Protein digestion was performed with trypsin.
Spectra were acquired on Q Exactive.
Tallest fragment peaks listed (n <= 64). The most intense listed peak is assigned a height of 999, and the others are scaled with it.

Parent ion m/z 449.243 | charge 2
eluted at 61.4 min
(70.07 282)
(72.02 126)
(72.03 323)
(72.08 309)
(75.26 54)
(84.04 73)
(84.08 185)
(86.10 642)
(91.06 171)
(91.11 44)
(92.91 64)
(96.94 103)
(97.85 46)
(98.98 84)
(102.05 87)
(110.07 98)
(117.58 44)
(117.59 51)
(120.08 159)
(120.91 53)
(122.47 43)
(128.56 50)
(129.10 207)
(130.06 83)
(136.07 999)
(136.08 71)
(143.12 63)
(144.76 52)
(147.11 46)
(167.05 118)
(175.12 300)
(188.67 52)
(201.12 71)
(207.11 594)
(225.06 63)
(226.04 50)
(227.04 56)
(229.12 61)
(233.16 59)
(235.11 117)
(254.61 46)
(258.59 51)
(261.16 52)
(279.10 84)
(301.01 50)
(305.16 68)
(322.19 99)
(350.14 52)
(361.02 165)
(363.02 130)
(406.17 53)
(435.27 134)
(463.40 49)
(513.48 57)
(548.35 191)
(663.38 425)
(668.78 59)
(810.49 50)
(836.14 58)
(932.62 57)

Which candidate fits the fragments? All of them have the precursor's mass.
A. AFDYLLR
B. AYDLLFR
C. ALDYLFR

Option B. For the b and y ions, the match counts are 1 for A, 6 for B and 3 for C.

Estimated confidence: secure
Peak annotations: 175.12 [y1 +R] | 322.19 [y2 +F] | 435.27 [y3 +L] | 548.35 [y4 +L] | 663.38 [y5 +D] | 235.11 [b2 +AY] | 305.16 [y2-NH3] | 207.11 [a2] | 201.12 [internal-DL-CO] | 229.12 [internal-DL] | 233.16 [internal-LF-CO] | 261.16 [internal-LF] | 279.10 [internal-YD] | 86.10 [imm. L/I] | 120.08 [imm. F] | 136.07 [imm. Y]